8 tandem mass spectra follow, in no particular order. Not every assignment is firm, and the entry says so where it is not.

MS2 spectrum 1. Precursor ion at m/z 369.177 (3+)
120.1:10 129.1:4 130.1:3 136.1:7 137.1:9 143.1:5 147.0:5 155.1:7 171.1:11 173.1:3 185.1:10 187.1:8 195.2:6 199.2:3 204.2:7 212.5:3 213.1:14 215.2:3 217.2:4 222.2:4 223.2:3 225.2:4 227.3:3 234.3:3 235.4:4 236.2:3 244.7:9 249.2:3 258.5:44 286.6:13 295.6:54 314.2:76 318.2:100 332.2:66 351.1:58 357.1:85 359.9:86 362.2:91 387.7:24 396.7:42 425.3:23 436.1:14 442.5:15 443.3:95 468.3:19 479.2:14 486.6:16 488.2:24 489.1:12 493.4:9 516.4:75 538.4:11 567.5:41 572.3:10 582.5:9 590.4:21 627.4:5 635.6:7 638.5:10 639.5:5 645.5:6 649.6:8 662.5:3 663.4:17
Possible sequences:
#1 YR(+10)GEFEER(+10) - 95%
Fragment assignments: 120.1 = Imm-F | 185.1 = y1 | 222.2 = y3^2 | 258.5 = b4^2 | 295.6 = y4^2 | 314.2 = y2 | 332.2 = b5^2 | 396.7 = b6^2 | 425.3 = y3-H2O | 443.3 = y3 | 516.4 = b4 | 590.4 = y4 | 663.4 = b5

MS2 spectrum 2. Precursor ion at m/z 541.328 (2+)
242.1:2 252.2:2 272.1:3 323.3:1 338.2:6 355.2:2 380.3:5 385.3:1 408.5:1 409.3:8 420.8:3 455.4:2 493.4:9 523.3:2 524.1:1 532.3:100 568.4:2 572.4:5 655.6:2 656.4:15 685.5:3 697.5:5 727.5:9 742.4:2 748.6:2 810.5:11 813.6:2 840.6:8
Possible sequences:
#1 QLLAYLGAPK(+8) - 99%
Fragment assignments: 252.2 = y2 | 338.2 = b3-NH3 | 355.2 = b3 | 380.3 = y4 | 409.3 = b4-NH3 | 420.8 = y8^2 | 493.4 = y5 | 532.3 = prec-H2O^2 | 572.4 = b5-NH3 | 656.4 = y6 | 685.5 = b6-NH3 | 727.5 = y7 | 742.4 = b7-NH3 | 840.6 = y8

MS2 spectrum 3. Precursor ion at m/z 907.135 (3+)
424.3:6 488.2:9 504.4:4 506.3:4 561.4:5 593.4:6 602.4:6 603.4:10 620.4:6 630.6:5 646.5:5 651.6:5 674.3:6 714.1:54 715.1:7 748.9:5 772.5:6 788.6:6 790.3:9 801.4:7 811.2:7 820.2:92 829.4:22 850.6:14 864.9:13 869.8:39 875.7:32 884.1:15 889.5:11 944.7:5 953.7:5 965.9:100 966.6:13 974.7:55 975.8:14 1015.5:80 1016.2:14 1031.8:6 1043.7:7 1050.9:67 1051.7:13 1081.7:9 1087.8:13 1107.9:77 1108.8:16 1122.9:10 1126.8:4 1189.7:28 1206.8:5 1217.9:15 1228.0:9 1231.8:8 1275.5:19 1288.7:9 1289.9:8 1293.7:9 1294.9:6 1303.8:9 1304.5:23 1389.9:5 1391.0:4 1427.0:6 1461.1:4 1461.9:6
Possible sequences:
#1 LGNGYN(deam)AVYQPDPNKLPNAVFWLK - 70%
#2 LGN(deam)GYNAVYQPDPNKLPNAVFWLK - 20%
#3 LGNGYNAVYQ(deam)PDPNKLPNAVFWLK - 5%
Fragment assignments (best match): 488.2 = b5-NH3 or y8^2 | 593.4 = y4 | 602.4 = b6-H2O | 603.4 = b6-NH3 | 620.4 = b6 | 714.1 = y12^2 | 790.3 = b8 | 820.2 = y14^2 | 850.6 = y22^3 | 869.8 = y23^3 | 884.1 = y15^2 | 965.9 = y16^2 | 974.7 = y8 | 975.8 = y8+i | 1015.5 = y17^2 | 1050.9 = y18^2 | 1081.7 = b10 | 1087.8 = y9 | 1107.9 = y19^2 | 1189.7 = y20^2 | 1217.9 = y21^2 | 1275.5 = y22^2 or b12-H2O | 1293.7 = b12 | 1294.9 = b12+i | 1303.8 = y23^2 | 1427.0 = y12

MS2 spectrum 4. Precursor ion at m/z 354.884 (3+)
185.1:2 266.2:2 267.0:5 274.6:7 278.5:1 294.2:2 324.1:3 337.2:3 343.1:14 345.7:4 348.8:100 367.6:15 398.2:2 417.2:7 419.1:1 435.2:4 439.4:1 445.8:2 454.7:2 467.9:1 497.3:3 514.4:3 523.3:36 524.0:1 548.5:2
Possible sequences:
#1 QTVSVLNR(+10)K(+8) - 99%
Fragment assignments: 274.6 = y4^2 | 324.1 = y5^2 | 348.8 = prec-H2O^3 | 367.6 = y6^2 | 435.2 = y3 | 454.7 = b8^2 | 497.3 = b5-H2O

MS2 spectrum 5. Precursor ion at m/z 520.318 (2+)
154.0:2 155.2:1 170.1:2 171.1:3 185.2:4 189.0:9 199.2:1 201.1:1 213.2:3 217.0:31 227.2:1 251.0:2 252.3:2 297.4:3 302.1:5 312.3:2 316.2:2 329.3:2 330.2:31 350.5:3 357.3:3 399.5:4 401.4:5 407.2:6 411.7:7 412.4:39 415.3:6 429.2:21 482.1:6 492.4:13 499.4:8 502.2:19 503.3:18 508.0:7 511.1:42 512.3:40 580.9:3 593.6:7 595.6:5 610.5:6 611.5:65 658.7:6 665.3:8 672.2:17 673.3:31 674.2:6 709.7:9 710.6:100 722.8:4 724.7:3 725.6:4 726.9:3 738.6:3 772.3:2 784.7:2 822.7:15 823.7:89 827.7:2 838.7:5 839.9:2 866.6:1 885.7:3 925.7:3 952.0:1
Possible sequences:
#1 SEIVVPIFK(+8) - 99%
Fragment assignments: 189.0 = a2 | 217.0 = b2 | 330.2 = b3 | 412.4 = y7^2 | 415.3 = y3 | 429.2 = b4 | 511.1 = prec-H2O^2 | 611.5 = y5 | 710.6 = y6 | 738.6 = b7 | 823.7 = y7 | 885.7 = b8

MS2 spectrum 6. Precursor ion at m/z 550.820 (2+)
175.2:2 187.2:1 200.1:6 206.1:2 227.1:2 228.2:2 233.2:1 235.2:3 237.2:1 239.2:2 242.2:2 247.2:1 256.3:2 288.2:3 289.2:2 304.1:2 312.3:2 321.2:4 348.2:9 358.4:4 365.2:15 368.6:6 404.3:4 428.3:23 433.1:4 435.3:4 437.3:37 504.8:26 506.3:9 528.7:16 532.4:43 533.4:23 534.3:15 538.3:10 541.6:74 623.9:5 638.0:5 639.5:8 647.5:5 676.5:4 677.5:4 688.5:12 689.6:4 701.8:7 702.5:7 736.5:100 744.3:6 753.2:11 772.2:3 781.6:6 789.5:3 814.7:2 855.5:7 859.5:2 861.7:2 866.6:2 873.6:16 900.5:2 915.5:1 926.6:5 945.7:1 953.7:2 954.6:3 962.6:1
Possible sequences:
#1 (cam)-GLHPTLIHR - 60%
#2 other - 40%
Fragment assignments: 175.2 = y1 | 200.1 = a2 | 228.2 = b2 | 312.3 = y2 | 365.2 = b3 | 428.3 = y7-H2O^2 | 437.3 = y7^2 | 538.3 = y4 | 541.6 = prec-H2O^2 | 639.5 = y5 | 676.5 = b6 | 736.5 = y6 | 789.5 = b7 | 855.5 = y7-H2O | 873.6 = y7 | 926.6 = b8

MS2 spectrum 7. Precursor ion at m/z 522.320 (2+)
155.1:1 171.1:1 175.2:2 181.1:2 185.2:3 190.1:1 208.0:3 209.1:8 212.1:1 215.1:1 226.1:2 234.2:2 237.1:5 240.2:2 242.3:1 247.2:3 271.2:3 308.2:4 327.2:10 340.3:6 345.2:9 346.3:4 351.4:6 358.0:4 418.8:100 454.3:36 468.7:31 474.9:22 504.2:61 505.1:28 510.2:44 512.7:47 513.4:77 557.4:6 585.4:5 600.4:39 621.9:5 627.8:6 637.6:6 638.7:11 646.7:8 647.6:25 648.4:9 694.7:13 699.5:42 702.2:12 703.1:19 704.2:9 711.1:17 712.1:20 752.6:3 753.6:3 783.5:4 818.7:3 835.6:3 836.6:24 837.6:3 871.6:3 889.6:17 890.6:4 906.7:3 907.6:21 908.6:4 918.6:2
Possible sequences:
#1 K(+8)AHVIFGGAK(+8) - 99%
Fragment assignments: 327.2 = b3-H2O | 340.3 = y4 | 345.2 = b3 | 418.8 = y8^2 | 454.3 = y9^2 | 513.4 = prec-H2O^2 | 557.4 = b5 | 600.4 = y6 | 699.5 = y7 | 836.6 = y8 | 837.6 = y8+i | 871.6 = b9-H2O | 889.6 = b9 | 907.6 = y9 | 908.6 = y9+i

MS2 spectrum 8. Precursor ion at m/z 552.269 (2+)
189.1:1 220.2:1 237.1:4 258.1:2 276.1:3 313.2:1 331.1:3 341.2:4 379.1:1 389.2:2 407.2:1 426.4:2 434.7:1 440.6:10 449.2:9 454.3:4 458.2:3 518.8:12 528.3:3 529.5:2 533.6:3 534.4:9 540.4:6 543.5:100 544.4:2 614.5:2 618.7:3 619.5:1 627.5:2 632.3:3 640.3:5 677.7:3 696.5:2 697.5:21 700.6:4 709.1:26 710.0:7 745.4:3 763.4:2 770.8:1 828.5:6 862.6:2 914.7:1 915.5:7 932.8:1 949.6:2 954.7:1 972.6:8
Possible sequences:
#1 MGSMGSVIGEK(+8) - 99%
Fragment assignments: 276.1 = b3 | 341.2 = y3 | 449.2 = y9-H2O^2 | 454.3 = y4 | 458.2 = y9^2 | 543.5 = prec-H2O^2 | 632.3 = b7-H2O | 640.3 = y6 | 697.5 = y7 | 745.4 = b8-H2O | 828.5 = y8 | 915.5 = y9 | 972.6 = y10

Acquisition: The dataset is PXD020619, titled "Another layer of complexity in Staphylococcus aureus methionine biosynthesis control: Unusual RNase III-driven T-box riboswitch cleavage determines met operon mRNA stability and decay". This one is from Staphylococcus aureus subsp. aureus str. Newman. The study examines how a T-box riboswitch and RNase III/RNase J-mediated RNA decay control the methionine biosynthesis operon metICFE-mdh in Staphylococcus aureus. For proteomics, bacteria grown in chemically defined medium without methionine were given methionine and sampled over time, both for label-free protein quantification and for protein half-life determination by a SILAC-style heavy/light arginine and lysine medium switch. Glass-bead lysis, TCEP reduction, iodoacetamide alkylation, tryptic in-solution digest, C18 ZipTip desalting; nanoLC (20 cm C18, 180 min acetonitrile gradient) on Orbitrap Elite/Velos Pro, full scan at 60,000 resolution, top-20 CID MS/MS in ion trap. Protease: trypsin. Expect fragment mass errors of up to 0.5 m/z.